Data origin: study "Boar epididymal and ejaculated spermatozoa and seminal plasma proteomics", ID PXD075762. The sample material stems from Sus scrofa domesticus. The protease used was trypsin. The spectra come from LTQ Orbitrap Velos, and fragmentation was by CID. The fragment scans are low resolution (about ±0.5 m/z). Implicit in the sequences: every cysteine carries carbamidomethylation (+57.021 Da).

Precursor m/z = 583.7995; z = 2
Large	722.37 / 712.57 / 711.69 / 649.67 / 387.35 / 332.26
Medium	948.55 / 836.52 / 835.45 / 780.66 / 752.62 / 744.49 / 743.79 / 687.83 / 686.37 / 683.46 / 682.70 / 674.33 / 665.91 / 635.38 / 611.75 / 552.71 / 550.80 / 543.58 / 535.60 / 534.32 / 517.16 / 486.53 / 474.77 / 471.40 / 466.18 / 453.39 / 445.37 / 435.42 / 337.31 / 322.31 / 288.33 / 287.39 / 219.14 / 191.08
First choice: AFLLSTM[Oxidation]PDR [99%]
Modifications: oxidation on M7
Molecular formula: C51H83N13O16S
Share of listed intensity explained: 38%
Observed mass: 1165.584 Da
Stretches of unproven order: A1-F2, P8-R10
Fragment matches: 191.08 [a2] | 219.14 [b2] | 332.26 [b3] | 387.35 [y3] | 445.37 [b4] | 474.77 [y8 2+] | 534.32 [y4] | 635.38 [y5] | 722.37 [y6] | 835.45 [y7] | 836.52 [y7 13C] | 948.55 [y8]